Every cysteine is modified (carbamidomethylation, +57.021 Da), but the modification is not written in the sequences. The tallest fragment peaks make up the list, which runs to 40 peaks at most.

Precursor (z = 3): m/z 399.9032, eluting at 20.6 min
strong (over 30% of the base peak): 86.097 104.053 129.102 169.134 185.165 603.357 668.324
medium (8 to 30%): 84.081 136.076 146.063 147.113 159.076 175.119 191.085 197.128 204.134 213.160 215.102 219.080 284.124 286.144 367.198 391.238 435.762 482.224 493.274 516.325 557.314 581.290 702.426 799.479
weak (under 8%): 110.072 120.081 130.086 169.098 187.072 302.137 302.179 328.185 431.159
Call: LVDAPVSGGVKR
Assignment confidence: secure, 99%
Modifications: none | Chemical formula: C52H92N16O16 | Theoretical neutral mass: 1196.6877 Da | Cleavages seen: 7 of 11 | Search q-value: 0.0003 | Precursor neutral mass: 1196.688 Da | Order not fixed by the main ion series: L1-V2, G8-K11
Peak assignments:
y_1 175.119
y_5 516.325
y_6 603.357
y_6^2 302.179
y_7 702.426
y_8 799.479
y_9^2 435.762
y_10^2 493.274
b_2 213.160
b_3 328.185
y_8-H2O^2 391.238
a_2 185.165
int(DA-CO) 159.076
int(AP) 169.098
int(PV-CO) 169.134
int(DA) 187.072
int(PV) 197.128
int(VD) 215.102
int(DAP) 284.124
Imm-K-NH3 84.081
Imm-L/I 86.097

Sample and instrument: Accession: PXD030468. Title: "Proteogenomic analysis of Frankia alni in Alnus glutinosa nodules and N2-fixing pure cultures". Experimental condition: organism: Frankia alni; strain: ACN14a. The sample was digested using trypsin. The instrument used was Q Exactive HF.